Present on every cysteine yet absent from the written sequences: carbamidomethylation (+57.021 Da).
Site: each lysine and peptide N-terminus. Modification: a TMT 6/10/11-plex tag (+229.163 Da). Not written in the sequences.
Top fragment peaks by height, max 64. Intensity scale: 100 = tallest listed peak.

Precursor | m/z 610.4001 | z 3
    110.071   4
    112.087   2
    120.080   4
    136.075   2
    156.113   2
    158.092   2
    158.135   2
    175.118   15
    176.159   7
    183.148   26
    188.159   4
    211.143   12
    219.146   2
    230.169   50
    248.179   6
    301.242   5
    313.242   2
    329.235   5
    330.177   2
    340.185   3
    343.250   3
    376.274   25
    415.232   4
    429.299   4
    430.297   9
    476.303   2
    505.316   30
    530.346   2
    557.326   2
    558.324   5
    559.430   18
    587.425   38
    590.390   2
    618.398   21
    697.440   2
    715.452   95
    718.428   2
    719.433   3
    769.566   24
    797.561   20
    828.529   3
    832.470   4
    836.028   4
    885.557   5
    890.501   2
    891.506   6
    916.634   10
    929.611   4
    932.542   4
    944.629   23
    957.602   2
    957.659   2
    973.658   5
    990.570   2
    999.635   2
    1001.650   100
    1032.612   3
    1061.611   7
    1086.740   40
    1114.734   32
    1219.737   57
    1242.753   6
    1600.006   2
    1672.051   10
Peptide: KPIFGIPLEK (99%)
Monoisotopic mass: 1828.1795 Da | Precursor error: -0.5 ppm | Share of listed intensity explained: 74% | Measured neutral mass: 1828.178 Da
Assigned peaks: 120.08 [imm F]; 183.15 [int. PI-CO]; 211.14 [int. PI]; 230.17 [tag ion]; 340.19 [int. PLE]; 376.27 [y1+]; 415.23 [int. PIFG]; 505.32 [y2+]; 559.43 [a1+]; 587.43 [b1+]; 618.40 [y3+]; 697.44 [y4-H2O+]; 715.45 [y4+]; 769.57 [a3+]; 797.56 [b3+]; 828.53 [y5+]; 885.56 [y6+]; 916.63 [a4+]; 944.63 [b4+]; 973.66 [a5+]; 1001.65 [b5+]; 1086.74 [a6+]; 1114.73 [b6+]; 1242.75 [y9+]

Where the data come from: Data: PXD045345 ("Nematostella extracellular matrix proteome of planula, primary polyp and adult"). Organism: Nematostella vectensis. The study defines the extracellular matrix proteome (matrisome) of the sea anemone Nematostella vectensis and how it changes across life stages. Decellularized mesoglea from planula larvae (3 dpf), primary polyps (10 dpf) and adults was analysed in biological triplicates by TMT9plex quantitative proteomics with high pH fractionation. Cleavage enzyme: trypsin. Instrument for these spectra: Q Exactive.